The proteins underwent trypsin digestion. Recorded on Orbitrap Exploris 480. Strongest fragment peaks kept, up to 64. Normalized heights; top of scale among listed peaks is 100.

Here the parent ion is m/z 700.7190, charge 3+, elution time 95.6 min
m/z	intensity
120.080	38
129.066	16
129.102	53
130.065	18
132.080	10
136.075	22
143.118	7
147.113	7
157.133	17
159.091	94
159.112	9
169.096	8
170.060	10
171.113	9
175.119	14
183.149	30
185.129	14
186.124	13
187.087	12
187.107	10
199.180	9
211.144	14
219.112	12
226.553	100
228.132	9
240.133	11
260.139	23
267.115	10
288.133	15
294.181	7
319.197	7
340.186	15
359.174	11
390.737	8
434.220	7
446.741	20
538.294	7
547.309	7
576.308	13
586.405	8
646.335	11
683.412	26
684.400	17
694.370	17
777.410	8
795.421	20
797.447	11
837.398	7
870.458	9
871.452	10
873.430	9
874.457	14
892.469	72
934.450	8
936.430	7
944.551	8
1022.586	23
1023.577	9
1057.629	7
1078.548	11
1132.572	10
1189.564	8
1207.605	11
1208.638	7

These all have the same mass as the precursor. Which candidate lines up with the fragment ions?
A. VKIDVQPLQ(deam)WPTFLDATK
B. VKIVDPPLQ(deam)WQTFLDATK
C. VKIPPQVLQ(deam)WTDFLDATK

Final answer: A, VKIDVQPLQ(deam)WPTFLDATK.

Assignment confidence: good
Peaks accounted for:
* 120.080 = imm F
* 129.102 = y1-H2O
* 147.113 = y1
* 159.091 = imm W
* 211.144 = b2-NH3
* 319.197 = y3
* 340.186 = int. PLQ(deam)
* 390.737 = b7^2
* 434.220 = y4
* 446.741 = y8^2
* 547.309 = y5
* 683.412 = b6
* 694.370 = y6
* 777.410 = b13^2
* 795.421 = y7
* 871.452 = y15-H2O^2
* 874.457 = y8-H2O
* 892.469 = y8
* 1022.586 = b9
* 1078.548 = y9
* 1207.605 = y10